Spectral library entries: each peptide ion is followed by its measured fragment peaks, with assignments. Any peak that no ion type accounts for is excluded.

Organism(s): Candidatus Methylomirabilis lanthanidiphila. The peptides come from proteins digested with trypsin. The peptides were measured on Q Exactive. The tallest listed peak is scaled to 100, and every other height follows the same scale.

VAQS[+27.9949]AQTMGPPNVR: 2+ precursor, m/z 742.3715
143.118 17 a2
171.113 15 b2
175.119 25 y1
200.103 16 int(AQ)
212.103 3 int(PN)
230.113 3 int(QT)
244.093 4 int(QS[+27.9949])
274.188 5 y2
297.119 6 int(AQS[+27.9949]-H2O)
299.172 11 b3
311.170 6 int(PNV)
315.130 10 int(AQS[+27.9949])
396.188 3 b4-H2O
414.197 3 b4
485.283 6 y4
565.309 8 y5-NH3
582.337 70 y5
622.330 4 y6-NH3
639.358 100 y6
648.313 5 y12-H2O^2
770.397 74 y7
853.430 4 y8-H2O
871.445 83 y8
981.492 6 y9-H2O
982.477 13 y9-NH3
999.505 49 y9
1070.542 30 y10
1167.568 6 y11-H2O
1168.549 9 y11-NH3
1185.566 69 y11
1296.607 5 y12-NH3
1313.616 7 y12
Posterior probability: 0.90